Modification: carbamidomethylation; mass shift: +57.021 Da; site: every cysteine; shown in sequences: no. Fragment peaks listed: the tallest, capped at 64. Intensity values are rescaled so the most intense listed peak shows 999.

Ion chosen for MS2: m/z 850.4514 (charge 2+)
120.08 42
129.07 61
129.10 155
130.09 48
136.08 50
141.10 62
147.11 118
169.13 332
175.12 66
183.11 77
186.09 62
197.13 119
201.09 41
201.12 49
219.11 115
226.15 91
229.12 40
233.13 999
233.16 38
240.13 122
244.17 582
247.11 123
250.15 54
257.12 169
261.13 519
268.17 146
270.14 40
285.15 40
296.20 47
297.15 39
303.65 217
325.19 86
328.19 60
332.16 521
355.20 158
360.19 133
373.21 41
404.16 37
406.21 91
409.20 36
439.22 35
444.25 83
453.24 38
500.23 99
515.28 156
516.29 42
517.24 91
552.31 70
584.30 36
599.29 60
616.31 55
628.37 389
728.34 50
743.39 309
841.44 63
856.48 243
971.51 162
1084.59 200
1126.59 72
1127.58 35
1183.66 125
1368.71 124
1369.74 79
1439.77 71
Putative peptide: M(ox)IAGQVLDIN(deam)LAAEPK
Match confidence: very strong, 99%
Alternative assignments: none
Mods: oxidation on M1 and deamidation on N10
Elemental formula: C74H126N18O25S
Theoretical neutral mass: 1698.8862 Da
Precursor mass error: +1.2 ppm
Intensity explained: 72%
Bond coverage: 13 of 15
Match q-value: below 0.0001
Neutral mass: 1698.888 Da
Order not shown by the fragments: M1-I2, G4-Q5
Interpreted peaks: 129.07 -> internal AG, 129.10 -> y1-H2O, 130.09 -> y1-NH3, 147.11 -> y1, 186.09 -> internal GQ, 197.13 -> b2-CH4SO, 201.09 -> internal AE, 201.12 -> internal LD-CO, 226.15 -> y2-H2O, 229.12 -> internal LD, 233.13 -> a2, 244.17 -> y2, 257.12 -> internal AGQ, 261.13 -> b2, 268.17 -> b3-CH4SO, 285.15 -> internal GQV, 325.19 -> b4-CH4SO, 332.16 -> b3, 355.20 -> y3-H2O, 373.21 -> y3, 444.25 -> y4, 453.24 -> b5-CH4SO, 515.28 -> y5, 517.24 -> b5, 552.31 -> b6-CH4SO, 616.31 -> b6, 628.37 -> y6, 743.39 -> y7, 841.44 -> precursor-H2O 2+, 856.48 -> y8, 971.51 -> y9, 1084.59 -> y10, 1183.66 -> y11, 1439.77 -> y14

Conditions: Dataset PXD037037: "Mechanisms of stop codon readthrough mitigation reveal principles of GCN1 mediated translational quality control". Species in the dataset: Caenorhabditis elegans and Homo sapiens. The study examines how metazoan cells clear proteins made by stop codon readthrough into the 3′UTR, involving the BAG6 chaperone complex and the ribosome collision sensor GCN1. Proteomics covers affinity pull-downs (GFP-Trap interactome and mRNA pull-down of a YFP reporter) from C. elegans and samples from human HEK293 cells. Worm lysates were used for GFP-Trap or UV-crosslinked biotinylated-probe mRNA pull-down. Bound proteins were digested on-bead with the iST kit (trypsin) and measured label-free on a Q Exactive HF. The digesting enzyme was trypsin. The mass spectrometer used was Q Exactive HF, with HCD as the fragmentation method.